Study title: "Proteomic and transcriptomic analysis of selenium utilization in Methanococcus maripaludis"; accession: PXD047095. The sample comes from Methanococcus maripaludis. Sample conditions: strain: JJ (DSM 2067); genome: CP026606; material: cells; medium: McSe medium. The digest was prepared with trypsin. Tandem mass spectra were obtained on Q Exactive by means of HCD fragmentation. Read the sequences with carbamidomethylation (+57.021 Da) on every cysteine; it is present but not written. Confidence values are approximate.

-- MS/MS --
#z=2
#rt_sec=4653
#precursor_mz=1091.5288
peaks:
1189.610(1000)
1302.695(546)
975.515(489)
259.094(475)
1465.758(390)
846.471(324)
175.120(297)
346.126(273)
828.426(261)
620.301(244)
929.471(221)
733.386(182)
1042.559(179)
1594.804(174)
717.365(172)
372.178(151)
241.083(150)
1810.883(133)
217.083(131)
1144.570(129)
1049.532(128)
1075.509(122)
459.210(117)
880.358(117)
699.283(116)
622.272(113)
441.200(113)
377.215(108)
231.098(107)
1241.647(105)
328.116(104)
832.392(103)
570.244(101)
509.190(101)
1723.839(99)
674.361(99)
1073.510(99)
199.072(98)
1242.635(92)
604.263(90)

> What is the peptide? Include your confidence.
EEISEEYLVDEIINETTR - near certain

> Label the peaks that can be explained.
1189.610 y10, 1302.695 y11, 975.515 y8, 259.094 b2, 1465.758 y12, 846.471 y7, 175.120 y1, 346.126 internal SEE, 620.301 y5, 733.386 y6, 1594.804 y13, 372.178 b3, 241.083 b2-18, 1810.883 y15, 217.083 internal SE, 459.210 b4, 880.358 b7, 699.283 b6-18, 441.200 b4-18, 377.215 y3, 231.098 a2, 328.116 internal SEE-18, 570.244 b5-18, 509.190 internal SEEY, 1723.839 y14, 1073.510 y9-17, 199.072 internal SE-18

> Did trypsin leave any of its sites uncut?
None.

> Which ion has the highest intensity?
The peak at m/z 1189.610 is y10: the last 10 residues (VDEIINETTR), charge 1+.